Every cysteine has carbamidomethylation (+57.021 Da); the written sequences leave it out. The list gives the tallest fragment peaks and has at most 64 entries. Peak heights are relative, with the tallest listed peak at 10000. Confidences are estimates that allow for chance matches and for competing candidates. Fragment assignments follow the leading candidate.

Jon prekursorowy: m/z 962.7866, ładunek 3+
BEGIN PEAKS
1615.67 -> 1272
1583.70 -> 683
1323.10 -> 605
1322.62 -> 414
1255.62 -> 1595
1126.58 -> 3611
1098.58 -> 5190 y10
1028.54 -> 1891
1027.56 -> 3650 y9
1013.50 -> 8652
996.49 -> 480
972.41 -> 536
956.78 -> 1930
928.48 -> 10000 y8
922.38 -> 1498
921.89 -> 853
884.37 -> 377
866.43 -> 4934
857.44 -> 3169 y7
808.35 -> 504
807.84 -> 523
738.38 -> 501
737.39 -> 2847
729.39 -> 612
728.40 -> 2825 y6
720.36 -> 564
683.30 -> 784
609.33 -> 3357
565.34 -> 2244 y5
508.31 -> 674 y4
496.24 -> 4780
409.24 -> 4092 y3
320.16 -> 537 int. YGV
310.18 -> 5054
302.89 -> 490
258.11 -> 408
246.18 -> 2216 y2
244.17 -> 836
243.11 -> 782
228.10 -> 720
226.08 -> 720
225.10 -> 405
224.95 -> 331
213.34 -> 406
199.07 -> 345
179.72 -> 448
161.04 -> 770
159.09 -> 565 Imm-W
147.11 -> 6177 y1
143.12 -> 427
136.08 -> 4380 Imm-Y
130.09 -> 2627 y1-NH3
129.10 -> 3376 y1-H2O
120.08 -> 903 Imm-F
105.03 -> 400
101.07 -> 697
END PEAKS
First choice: (carb)-DTWYATGILSFDKSCAVAEYGVYVK
Conf.: 90%
Mods: carbamylation on the N-terminus; Formula: C132H192N30O41S; Calculated mass: 2885.3582 Da; Mass error: -7.0 ppm; Matched intensity: 48%; Protein match: Haptoglobin (HP, P00738); Position in protein: 367-391; Precursor neutral mass: 2885.338 Da; Residues the ladder does not order: D1-C15

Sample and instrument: The sample was prepared from Homo sapiens. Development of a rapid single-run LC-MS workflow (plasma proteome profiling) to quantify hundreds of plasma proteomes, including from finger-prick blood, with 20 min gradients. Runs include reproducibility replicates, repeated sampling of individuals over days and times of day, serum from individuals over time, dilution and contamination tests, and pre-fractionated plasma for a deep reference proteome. The fragmentation method was HCD.